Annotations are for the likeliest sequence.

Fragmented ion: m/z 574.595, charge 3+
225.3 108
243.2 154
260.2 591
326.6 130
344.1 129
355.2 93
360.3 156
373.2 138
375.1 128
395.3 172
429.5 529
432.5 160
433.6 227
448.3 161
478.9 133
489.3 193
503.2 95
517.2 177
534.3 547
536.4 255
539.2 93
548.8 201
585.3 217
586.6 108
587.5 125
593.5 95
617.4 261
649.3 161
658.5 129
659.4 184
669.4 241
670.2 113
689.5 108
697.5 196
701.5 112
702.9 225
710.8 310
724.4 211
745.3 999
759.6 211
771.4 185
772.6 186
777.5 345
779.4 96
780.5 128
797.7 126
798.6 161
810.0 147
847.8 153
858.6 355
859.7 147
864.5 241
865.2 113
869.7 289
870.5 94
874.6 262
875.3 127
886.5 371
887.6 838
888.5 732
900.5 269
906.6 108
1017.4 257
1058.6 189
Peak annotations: 649.3: y5; 777.5: y6 +Q; 864.5: y7 +S; 489.3: y8²⁺ +I; 539.2: y9²⁺ +V; 745.3: b6; 858.6: b7 +I; 658.5: b11²⁺ or y11-H2O²⁺; 859.7: b7 isotope
Hits:
#1 C[Carbamidomethyl]LDPC[Carbamidomethyl]VISQEIMEK: 0.99
PTMs: carbamidomethylation on C1 and carbamidomethylation on C5
Calculated monoisotopic mass: 1720.7834 Da
Backbone bonds with an ion: 5 of 13
Species: Homo sapiens
Order taken from the database: C1-C5, E10-K14

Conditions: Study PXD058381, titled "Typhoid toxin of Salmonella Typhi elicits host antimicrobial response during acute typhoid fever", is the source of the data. Sample origin: Homo sapiens. Sample details: material: blood plasma, immunodepleted of 14 abundant proteins. The peptides come from proteins digested with trypsin. Acquisition details: instrument LTQ Orbitrap Elite, fragmentation CID. Fragment masses are of low resolution, good to about 0.5 m/z.